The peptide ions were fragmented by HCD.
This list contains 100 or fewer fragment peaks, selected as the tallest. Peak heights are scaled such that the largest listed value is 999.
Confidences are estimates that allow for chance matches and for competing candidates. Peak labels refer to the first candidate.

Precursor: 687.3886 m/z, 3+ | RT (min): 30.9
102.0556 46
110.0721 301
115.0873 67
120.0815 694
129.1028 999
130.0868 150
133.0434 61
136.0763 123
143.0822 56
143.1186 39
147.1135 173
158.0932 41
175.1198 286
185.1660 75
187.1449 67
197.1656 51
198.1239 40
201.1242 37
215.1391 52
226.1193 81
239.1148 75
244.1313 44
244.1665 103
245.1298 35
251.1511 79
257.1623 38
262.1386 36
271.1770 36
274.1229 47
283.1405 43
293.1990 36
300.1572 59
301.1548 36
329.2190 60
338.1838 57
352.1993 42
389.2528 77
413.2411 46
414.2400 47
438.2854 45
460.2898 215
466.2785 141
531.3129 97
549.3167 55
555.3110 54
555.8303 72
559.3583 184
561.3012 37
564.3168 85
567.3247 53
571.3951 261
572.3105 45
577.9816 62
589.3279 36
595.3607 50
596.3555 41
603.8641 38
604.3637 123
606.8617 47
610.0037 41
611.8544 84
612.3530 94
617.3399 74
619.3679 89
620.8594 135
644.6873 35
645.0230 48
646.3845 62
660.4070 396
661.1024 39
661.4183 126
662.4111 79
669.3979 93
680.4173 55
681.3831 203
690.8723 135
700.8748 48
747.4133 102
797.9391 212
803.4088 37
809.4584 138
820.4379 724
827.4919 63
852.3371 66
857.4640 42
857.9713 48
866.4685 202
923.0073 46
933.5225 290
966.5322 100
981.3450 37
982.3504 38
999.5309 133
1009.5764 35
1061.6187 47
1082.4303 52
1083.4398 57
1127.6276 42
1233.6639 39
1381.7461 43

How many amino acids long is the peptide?
Number of residues: 18.

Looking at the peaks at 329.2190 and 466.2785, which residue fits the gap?
The spacing of 137.0595 matches histidine (H), whose residue mass is 137.0589.

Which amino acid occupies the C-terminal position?
Arginine, written R.

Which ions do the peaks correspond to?
820.44 [y7], 120.08 [imm(F)], 660.41 [y6], 110.07 [imm(H)], 933.52 [y8], 175.12 [y1], 460.29 [y4], 797.94 [y14^2], 681.38 [p-H2O^3], 866.47 [y15^2], 559.36 [y5], 466.28 [b4], 690.87 [y12^2], 620.86 [b11^2], 999.53 [b9], 747.41 [y13^2], 966.53 [y17^2], 531.31 [y9^2], 612.35 [b11-H2O^2 13C], 564.32 [b10^2], 611.85 [b11-H2O^2], 251.15 [internal LH], 389.25 [y3], 239.11 [internal HT], 617.34 [y11^2], 187.14 [internal TL-CO], 577.98 [y15^3], 133.04 [imm(C(cam))], 329.22 [b3], 338.18 [internal SLH], 680.42 [b6], 549.32 [b5-H2O], 555.31 [b10-H2O^2], 567.32 [b5], 215.14 [internal TL], 700.87 [b12^2], 645.02 [y17^3 13C], 857.97 [y15-H2O^2 13C], 414.24 [b7^2], 1061.62 [y9], 274.12 [internal LC[Carbamidomethyl]], 923.01 [y16^2], 438.29 [a4], 244.13 [internal DK], 352.20 [internal LHT], 857.46 [y15-H2O^2], 1127.63 [b10], 158.09 [y1-NH3], 198.12 [b2-H2O], 1233.66 [y11], 201.12 [internal SL], 803.41 [y7-NH3], 271.18 [y2-NH3], 301.15 [internal GDK], 644.69 [y17^3]

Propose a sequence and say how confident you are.
KSLHTLFGDKLC[Carbamidomethyl]TVATLR, 99%